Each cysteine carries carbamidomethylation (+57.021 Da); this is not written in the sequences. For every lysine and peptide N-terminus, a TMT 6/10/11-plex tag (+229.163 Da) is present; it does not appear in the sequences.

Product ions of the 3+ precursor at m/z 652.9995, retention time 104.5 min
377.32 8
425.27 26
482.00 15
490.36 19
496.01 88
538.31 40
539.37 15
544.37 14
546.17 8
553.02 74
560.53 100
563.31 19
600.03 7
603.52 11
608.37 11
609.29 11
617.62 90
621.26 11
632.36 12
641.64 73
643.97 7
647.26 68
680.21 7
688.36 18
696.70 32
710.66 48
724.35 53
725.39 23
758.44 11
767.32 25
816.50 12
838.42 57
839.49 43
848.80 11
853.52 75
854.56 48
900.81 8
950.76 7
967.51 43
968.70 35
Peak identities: 377.32 -> b1; 425.27 -> y3; 490.36 -> b2; 496.01 -> b6++; 538.31 -> y4; 539.37 -> y4 isotope; 553.02 -> y8++; 560.53 -> b7++; 608.37 -> b8-H2O++ or y9-H2O++; 617.62 -> b8++ or y9++; 643.97 -> y10-H2O++; 647.26 -> prec-H2O+++; 710.66 -> b9++; 724.35 -> y5; 725.39 -> y5 isotope; 767.32 -> b10++; 838.42 -> y6; 848.80 -> b11++; 853.52 -> b5; 854.56 -> b5 isotope; 967.51 -> y7
Ranking:
#1 FLYAEHENWIYSR | 0.99
Modified residues: only the fixed ones | Intensity explained: 72% | Cleavages seen: 9 of 12 | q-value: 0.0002

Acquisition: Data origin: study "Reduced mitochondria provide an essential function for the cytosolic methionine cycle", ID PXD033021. Sample species: Paratrimastix pyriformis. Experimental condition: material: cells; tmt channels: differential centrifugation subcellular fractions (LOPIT). Enzyme used for proteolysis: trypsin. The mass spectrometer used was Orbitrap Fusion, with CID as the fragmentation method. Fragments were measured at unit resolution, so match them within 0.5 m/z.